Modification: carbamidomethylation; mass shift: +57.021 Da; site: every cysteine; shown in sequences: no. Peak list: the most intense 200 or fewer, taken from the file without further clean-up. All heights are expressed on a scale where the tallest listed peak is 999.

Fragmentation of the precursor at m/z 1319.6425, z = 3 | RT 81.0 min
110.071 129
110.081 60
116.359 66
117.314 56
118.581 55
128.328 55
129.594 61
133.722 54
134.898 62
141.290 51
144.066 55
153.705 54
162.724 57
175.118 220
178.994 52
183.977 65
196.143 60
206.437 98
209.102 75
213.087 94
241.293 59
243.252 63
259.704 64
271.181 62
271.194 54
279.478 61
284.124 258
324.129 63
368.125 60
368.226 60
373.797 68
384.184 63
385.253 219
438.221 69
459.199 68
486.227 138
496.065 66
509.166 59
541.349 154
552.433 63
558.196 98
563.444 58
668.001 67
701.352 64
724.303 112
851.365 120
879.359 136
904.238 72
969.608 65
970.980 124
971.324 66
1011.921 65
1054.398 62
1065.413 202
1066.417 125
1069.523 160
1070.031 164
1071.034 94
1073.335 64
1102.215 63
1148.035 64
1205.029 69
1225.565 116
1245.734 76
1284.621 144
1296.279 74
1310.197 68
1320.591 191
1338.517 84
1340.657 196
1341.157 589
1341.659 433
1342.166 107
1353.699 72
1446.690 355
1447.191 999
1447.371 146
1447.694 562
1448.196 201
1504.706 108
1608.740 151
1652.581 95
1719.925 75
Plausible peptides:
* APDAGGCLHADPDLGVLCPTGCQLQEALLQ(+0.98)QERPIR (15%)
* APDAGGCLHADPDLGVLCPTGCQLQ(+0.98)EALLQQERPIR (15%)
* APDAGGCLHADPDLGVLCPTGCQ(+0.98)LQEALLQQERPIR (15%)
* APDAGGCLHADPDLGVLCPTGCQLQEALLQQ(+0.98)ERPIR (15%)
Marked peaks, assuming the first:
  110.07 immonium H
  175.12 y1
  271.18 y4++
  284.12 b3
  368.23 y3-NH3
  385.25 y3
  541.35 y4
  724.30 b15++
  879.36 b9

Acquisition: Sample from Homo sapiens. The sample: clinical group: histologically normal; time: fetal; material: placenta; extract: basic reversed-phase peptide fractionation; method: basic reversed-phase fractionation, LTQ Orbitrap Elite; fraction: 24. Enzyme: trypsin. Peptides were fragmented with HCD.